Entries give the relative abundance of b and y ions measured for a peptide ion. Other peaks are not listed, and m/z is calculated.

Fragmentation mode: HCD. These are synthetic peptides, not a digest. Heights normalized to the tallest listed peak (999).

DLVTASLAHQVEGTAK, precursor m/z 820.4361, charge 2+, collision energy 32
147.113 170 y1+
218.150 170 y2+
229.118 999 b2+
319.198 50 y3+
328.187 300 b3+
376.219 210 y4+
429.234 200 b4+
435.227 60 y8++
470.746 10 y9++
500.271 70 b5+
505.262 170 y5+
527.288 30 y10++
570.804 130 y11++
587.304 70 b6+
604.330 170 y6+
606.323 140 y12++
656.846 470 y13++
700.388 20 b7+
706.381 300 y14++
732.389 230 y7+
762.923 50 y15++
771.425 50 b8+
869.448 539 y8+
908.484 80 b9+
940.485 589 y9+
1036.542 130 b10+
1053.569 230 y10+
1135.611 80 b11+
1140.601 509 y11+
1211.638 360 y12+
1264.653 60 b12+
1312.686 500 y13+
1321.675 10 b13+
1411.754 80 y14+
1422.722 10 b14+

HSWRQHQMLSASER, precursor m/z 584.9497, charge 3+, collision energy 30
175.119 172 y1+
225.098 207 b2+
416.702 103 b6++
462.231 69 y4+
480.731 413 b7++
546.251 207 b8++
549.263 310 y5+
567.279 69 b4+
602.793 69 b9++
662.347 241 y6+
671.836 69 y11++
681.828 34 b11++
695.337 69 b5+
764.875 448 y12++
789.865 34 b13++
793.387 310 y7+
808.392 999 y13++
832.396 69 b6+
921.446 103 y8+

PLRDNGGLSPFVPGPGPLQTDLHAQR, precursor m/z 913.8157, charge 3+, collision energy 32
175.119 90 y1+
211.144 30 b2+
303.178 50 y2+
355.683 20 b7++
374.215 120 y3+
412.225 30 b8++
455.741 130 b9++
482.272 40 b4+
484.749 20 y8++
504.267 250 b10++
511.274 120 y4+
577.801 90 b11++
589.817 170 y10++
596.315 30 b5+
618.328 130 y11++
624.358 380 y5+
627.336 20 b12++
653.337 20 b6+
666.855 659 y12++
695.365 240 y13++
710.358 80 b7+
739.385 100 y6+
743.892 999 y14++
793.426 40 y15++
823.442 120 b8+
840.432 270 y7+
910.474 370 b9+
968.491 200 y8+
1081.575 80 y9+
1154.595 420 b11+
1178.628 260 y10+
1235.649 180 y11+
1253.664 609 b12+
1332.702 130 y12+
1389.723 180 y13+
1407.738 100 b14+
1486.776 779 y14+

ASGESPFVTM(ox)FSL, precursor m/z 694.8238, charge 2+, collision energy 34
132.102 539 y1+
159.076 380 b2+
216.098 90 b3+
219.134 999 y2+
345.140 200 b4+
366.202 250 y3+
432.173 190 b5+
513.238 90 y4+
614.285 160 y5+
676.294 240 b7+
775.362 310 b8+
876.410 130 b9+
957.475 150 y8+
1023.445 170 b10+

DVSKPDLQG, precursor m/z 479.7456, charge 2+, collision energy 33
204.098 260 y2+
215.103 829 b2+
302.135 90 b3+
317.182 80 y3+
321.658 40 b6++
378.200 20 b7++
430.230 70 b4+
432.209 20 y4+
527.282 50 b5+
529.262 999 y5+
642.309 729 b6+
657.357 150 y6+
744.389 929 y7+
755.393 320 b7+

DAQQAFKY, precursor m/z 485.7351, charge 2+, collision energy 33
182.081 629 y1+
187.071 619 b2+
310.176 999 y2+
315.130 310 b3+
443.188 140 b4+
457.245 370 y3+
514.226 210 b5+
528.282 340 y4+
656.340 230 y5+
784.399 140 y6+

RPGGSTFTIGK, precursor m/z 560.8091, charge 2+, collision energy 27
147.113 260 y1+
204.134 999 y2+
254.161 20 b2+
317.218 280 y3+
352.180 20 b7++
402.704 260 b8++
418.266 100 y4+
455.236 20 b5+
459.246 30 b9++
482.759 40 y10++
487.756 40 b10++
556.284 70 b6+
565.334 20 y5+
703.352 240 b7+
804.400 639 b8+
867.457 20 y9+
917.484 849 b9+
964.510 130 y10+
974.505 390 b10+

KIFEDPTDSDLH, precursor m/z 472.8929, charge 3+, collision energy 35
156.077 999 y1+
242.186 70 b2+
269.161 350 y2+
384.188 70 y3+
389.255 60 b3+
392.677 70 y7++
471.220 180 y4+
518.297 80 b4+
586.247 310 y5+
633.324 470 b5+
687.294 110 y6+
730.377 20 b6+
784.347 20 y7+

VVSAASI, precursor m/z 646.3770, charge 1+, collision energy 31
132.102 123 y1+
199.144 999 b2+
219.134 806 y2+
286.176 596 b3+
290.171 210 y3+
357.213 491 b4+
428.250 456 b5+
448.240 158 y5+

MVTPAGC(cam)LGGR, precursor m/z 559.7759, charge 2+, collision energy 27
175.119 30 y1+
231.116 420 b2+
289.162 40 y3+
332.164 290 b3+
345.671 10 y7++
394.198 889 y8++
402.246 30 y4+
444.721 749 y9++
562.277 20 y5+
619.298 170 y6+
690.335 140 y7+
787.388 999 y8+
888.436 390 y9+
987.504 30 y10+

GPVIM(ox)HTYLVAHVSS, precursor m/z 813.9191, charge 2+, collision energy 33
155.081 549 b2+
254.150 729 b3+
367.234 140 b4+
429.209 420 y4+
500.246 240 y5+
514.269 110 b5+
514.765 100 b9++
564.299 160 b10++
599.315 120 y6+
668.348 679 b12++
717.882 110 b13++
752.376 170 b7+
761.398 180 b14++
915.439 210 b8+
976.510 170 y9+
1028.523 310 b9+
1113.569 220 y10+
1127.592 310 b10+
1198.629 999 b11+
1260.604 130 y11+

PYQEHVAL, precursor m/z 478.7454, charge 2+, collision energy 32
132.102 190 y1+
203.139 220 y2+
261.123 160 b2+
302.207 10 y3+
328.145 999 b5++
377.680 280 b6++
389.182 140 b3+
413.198 110 b7++
439.266 110 y4+
518.225 270 b4+
568.309 40 y5+
655.283 969 b5+
696.367 70 y6+
754.352 80 b6+
825.389 40 b7+
859.431 190 y7+

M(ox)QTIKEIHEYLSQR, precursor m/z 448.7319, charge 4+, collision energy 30
175.119 160 y1+
195.608 30 y3++
252.150 20 y4++
276.101 30 b2+
303.178 190 y2+
377.149 20 b3+
390.210 999 y3+
430.731 20 b7++
466.733 110 y7++
499.260 20 b8++
503.294 310 y4+
506.275 60 y12+++
523.275 110 y8++
563.782 50 b9++
587.796 70 y9++
651.844 80 y10++
666.357 230 y5+
795.400 160 y6+
932.458 60 y7+